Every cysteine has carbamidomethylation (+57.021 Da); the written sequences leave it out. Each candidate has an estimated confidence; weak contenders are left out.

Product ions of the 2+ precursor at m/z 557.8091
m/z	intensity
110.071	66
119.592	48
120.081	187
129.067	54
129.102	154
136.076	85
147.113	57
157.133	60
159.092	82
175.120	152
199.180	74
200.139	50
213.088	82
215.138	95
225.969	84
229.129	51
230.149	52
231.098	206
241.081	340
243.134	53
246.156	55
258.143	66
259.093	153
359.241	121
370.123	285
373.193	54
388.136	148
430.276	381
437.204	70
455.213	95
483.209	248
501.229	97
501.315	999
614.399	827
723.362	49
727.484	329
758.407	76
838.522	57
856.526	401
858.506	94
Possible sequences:
1. EEELLAALAR (prob. 0.99)
Elemental formula: C48H83N13O17 | Matched intensity: 74% | Precursor neutral mass: 1113.604 Da | Residues the ladder does not order: none
Peak labels: 175.120 y1; 246.156 y2; 359.241 y3; 430.276 y4; 501.315 y5; 614.399 y6; 727.484 y7; 856.526 y8; 259.093 b2; 388.136 b3; 229.129 y2-NH3; 838.522 y8-H2O; 241.081 b2-H2O; 370.123 b3-H2O; 483.209 b4-H2O; 231.098 a2; 215.138 EL-CO internal; 243.134 EL internal

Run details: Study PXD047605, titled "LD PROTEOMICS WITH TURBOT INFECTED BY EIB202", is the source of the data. The sample comes from Scophthalmus maximus. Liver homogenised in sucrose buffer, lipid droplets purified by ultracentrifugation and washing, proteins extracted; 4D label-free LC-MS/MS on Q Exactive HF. Cleavage enzyme: trypsin. Fragmentation: HCD; instrument: Q Exactive HF.